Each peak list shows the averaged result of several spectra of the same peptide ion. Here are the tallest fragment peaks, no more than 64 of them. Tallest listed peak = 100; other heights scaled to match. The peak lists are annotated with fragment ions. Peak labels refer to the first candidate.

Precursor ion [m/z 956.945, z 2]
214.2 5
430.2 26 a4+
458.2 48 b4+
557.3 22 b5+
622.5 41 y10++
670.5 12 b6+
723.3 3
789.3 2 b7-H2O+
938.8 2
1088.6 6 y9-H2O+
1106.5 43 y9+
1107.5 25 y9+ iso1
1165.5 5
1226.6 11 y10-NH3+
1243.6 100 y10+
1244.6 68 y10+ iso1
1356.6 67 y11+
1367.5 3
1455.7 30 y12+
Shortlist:
1. EDNVVIHENNVENMTR (90%)
PTMs: none
Elemental formula: C77H125N25O30S
Cleavages seen: 4 of 15
Source protein: Xaa-Pro dipeptidase (pepQ, P21165)
Protein's organism: Escherichia coli
Residues whose order the peaks leave open: E1-V4, E8-R16

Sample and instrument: In terms of species, the sample is from Escherichia coli. The spectra were recorded with HCD fragmentation. Fragment m/z values are accurate only to about 0.5.